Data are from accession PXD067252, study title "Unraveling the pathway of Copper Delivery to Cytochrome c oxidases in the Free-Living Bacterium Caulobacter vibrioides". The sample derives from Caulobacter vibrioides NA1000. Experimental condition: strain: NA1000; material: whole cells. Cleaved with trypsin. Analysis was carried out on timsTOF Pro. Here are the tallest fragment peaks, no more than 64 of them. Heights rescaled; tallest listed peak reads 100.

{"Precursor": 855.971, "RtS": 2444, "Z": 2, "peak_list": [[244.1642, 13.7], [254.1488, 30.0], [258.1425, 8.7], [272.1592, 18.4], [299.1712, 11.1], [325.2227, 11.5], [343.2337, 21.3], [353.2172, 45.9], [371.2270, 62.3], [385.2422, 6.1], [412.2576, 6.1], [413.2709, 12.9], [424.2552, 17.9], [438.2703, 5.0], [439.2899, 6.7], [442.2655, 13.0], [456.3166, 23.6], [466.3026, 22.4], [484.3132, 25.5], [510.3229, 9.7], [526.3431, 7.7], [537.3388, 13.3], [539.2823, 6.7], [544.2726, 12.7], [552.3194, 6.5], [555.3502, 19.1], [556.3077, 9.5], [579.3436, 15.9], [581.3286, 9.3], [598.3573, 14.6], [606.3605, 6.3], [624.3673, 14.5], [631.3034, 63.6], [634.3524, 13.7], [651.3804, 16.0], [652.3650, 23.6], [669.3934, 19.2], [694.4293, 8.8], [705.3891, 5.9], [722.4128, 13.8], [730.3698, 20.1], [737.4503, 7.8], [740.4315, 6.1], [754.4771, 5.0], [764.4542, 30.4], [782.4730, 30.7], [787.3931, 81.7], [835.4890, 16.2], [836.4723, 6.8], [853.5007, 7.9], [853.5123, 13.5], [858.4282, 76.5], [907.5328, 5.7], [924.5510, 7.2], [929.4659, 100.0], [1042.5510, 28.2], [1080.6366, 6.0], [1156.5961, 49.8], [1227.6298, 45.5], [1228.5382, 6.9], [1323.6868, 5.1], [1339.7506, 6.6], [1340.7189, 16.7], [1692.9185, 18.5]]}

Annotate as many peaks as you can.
{"244.1642": "y(2)", "544.2726": "y(6)", "631.3034": "y(7)", "730.3698": "y(8)", "787.3931": "y(9)", "858.4282": "y(10)", "929.4659": "y(11)", "1042.5510": "y(12)", "1156.5961": "y(13)", "1227.6298": "y(14)", "1340.7189": "y(15)", "272.1592": "b(3)", "371.2270": "b(4)", "484.3132": "b(5)", "555.3502": "b(6)", "669.3934": "b(7)", "782.4730": "b(8)", "853.5123": "b(9)", "924.5510": "b(10)", "1080.6366": "b(12)", "1323.6868": "y(15)-NH3", "254.1488": "b(3)-H2O", "353.2172": "b(4)-H2O", "466.3026": "b(5)-H2O", "537.3388": "b(6)-H2O", "651.3804": "b(7)-H2O", "652.3650": "b(7)-NH3", "764.4542": "b(8)-H2O", "907.5328": "b(10)-NH3", "343.2337": "a(4)", "456.3166": "a(5)", "754.4771": "a(8)", "258.1425": "internal-ASV", "299.1712": "internal-IAN", "412.2576": "internal-IANL"}

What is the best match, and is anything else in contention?
LASVIANLAAGVSGDGAPK (very high, 99%)

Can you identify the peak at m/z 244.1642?
What appears at m/z 244.1642 is y(2), namely the last 2 residues (PK), charge 1+.

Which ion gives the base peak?
The identity of the m/z 929.4659 peak is y(11): the last 11 residues (AAGVSGDGAPK), charge 1+.